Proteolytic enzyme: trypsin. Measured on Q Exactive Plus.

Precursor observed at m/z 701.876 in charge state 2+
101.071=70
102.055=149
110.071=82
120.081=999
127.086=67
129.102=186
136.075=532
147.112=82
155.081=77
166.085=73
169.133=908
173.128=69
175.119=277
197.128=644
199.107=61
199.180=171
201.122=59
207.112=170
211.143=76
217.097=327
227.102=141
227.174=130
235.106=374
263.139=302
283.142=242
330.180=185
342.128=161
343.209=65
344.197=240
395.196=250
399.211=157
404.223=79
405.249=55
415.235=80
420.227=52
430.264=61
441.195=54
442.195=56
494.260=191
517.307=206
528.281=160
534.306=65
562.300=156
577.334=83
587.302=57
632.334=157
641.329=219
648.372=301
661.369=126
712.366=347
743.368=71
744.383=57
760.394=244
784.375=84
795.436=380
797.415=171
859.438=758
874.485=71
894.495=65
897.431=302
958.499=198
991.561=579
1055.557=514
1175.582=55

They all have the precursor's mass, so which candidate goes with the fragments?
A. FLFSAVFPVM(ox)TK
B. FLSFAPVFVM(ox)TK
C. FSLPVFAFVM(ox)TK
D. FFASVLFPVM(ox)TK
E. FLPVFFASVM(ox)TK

C, i.e. FSLPVFAFVM(ox)TK. The counts of b and y ions that match are 3 for A, 6 for B, 10 for C, 3 for D and 3 for E.

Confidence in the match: high, 99%
Marked peaks:
- 120.08: imm F
- 859.44: y(7)
- 991.56: y(9)-CH4SO
- 1055.56: y(9)
- 795.44: y(7)-CH4SO
- 235.11: b(2)
- 712.37: y(6)
- 217.10: b(2)-H2O
- 648.37: y(6)-CH4SO
- 395.20: y(3)
- 344.20: internal-PVF
- 641.33: y(5)
- 958.50: y(8)
- 494.26: y(4)
- 129.10: y(1)-H2O
- 330.18: b(3)-H2O
- 207.11: a(2)
- 528.28: y(9)++
- 562.30: internal-PVFAF
- 661.37: internal-PVFAFV
- 577.33: y(5)-CH4SO
- 147.11: y(1)
- 415.24: internal-PVFA
- 430.26: y(4)-CH4SO